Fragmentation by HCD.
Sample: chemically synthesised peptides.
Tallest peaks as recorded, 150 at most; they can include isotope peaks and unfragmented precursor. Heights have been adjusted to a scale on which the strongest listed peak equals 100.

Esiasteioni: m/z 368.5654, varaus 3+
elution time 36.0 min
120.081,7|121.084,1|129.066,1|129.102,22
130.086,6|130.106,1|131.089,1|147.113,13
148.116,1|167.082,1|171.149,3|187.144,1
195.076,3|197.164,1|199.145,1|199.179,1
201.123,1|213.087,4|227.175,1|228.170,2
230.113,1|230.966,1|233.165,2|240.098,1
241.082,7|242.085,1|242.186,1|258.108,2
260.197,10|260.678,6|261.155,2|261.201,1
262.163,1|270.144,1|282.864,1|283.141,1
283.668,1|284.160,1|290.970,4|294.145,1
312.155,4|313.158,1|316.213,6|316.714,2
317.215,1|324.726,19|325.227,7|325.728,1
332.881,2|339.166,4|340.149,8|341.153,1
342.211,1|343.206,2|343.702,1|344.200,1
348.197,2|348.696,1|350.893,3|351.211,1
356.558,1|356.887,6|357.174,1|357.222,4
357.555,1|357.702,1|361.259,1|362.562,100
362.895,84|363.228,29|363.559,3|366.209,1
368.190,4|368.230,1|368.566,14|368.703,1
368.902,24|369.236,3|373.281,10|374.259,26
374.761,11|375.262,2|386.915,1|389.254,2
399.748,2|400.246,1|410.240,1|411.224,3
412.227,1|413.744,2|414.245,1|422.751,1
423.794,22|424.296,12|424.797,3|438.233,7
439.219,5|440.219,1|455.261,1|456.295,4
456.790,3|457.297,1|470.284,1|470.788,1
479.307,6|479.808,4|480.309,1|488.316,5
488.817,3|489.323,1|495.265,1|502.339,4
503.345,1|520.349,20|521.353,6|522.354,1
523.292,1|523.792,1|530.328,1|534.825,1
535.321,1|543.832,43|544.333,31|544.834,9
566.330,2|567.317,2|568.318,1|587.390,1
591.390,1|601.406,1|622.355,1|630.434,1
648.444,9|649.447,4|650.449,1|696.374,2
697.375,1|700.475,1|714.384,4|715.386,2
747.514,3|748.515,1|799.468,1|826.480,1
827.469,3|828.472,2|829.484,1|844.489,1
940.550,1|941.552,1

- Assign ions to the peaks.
  147.113,y1
260.197,y2
373.281,y3
187.144,y3²⁺
520.349,y4
260.678,y4²⁺
648.444,y5
324.726,y5²⁺
747.514,y6
374.259,y6²⁺
423.794,y7²⁺
282.864,y7³⁺
488.316,y8²⁺
258.108,b2
357.174,b3
366.209,b6²⁺
844.489,b7
422.751,b7²⁺
129.102,y1-H2O
130.086,y1-NH3
242.186,y2-H2O
502.339,y4-H2O
316.213,y5-NH3²⁺
479.307,y8-H2O²⁺
240.098,b2-H2O
241.082,b2-NH3
339.166,b3-H2O
340.149,b3-NH3
438.233,b4-H2O
439.219,b4-NH3
566.330,b5-H2O
567.317,b5-NH3
283.668,b5-H2O²⁺
284.160,b5-NH3²⁺
714.384,b6-NH3
826.480,b7-H2O
827.469,b7-NH3
413.744,b7-H2O²⁺
940.550,b8-NH3
470.284,b8-H2O²⁺
230.113,a2
362.562,p-H2O³⁺
368.566,p³⁺
171.149,internal VV-CO
199.145,internal VV
199.179,internal LI-CO
227.175,internal LI
228.170,internal VK
389.254,internal KFL
120.081,imm. F
121.084,imm. F isotope
130.106,y1-H2O isotope
131.089,y1-NH3 isotope
148.116,y1 isotope
242.085,b2-NH3 isotope
261.201,y2 isotope
316.714,y5-NH3²⁺ isotope
317.215,y5-NH3²⁺ 2nd isotope
325.227,y5²⁺ isotope
325.728,y5²⁺ 2nd isotope
341.153,b3-NH3 isotope
362.895,p-H2O³⁺ isotope
363.228,p-H2O³⁺ 2nd isotope
363.559,p-H2O³⁺ 3rd isotope
374.761,y6²⁺ isotope
375.262,y6²⁺ 2nd isotope
414.245,b7-H2O²⁺ isotope
424.296,y7²⁺ isotope
424.797,y7²⁺ 2nd isotope
440.219,b4-NH3 isotope
470.788,b8-H2O²⁺ isotope
479.808,y8-H2O²⁺ isotope
480.309,y8-H2O²⁺ 2nd isotope
488.817,y8²⁺ isotope
489.323,y8²⁺ 2nd isotope
503.345,y4-H2O isotope
521.353,y4 isotope
522.354,y4 2nd isotope
568.318,b5-NH3 isotope
649.447,y5 isotope
650.449,y5 2nd isotope
715.386,b6-NH3 isotope
748.515,y6 isotope
828.472,b7-NH3 isotope
941.552,b8-NH3 isotope

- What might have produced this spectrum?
  1. QEVVKFLIK, 99%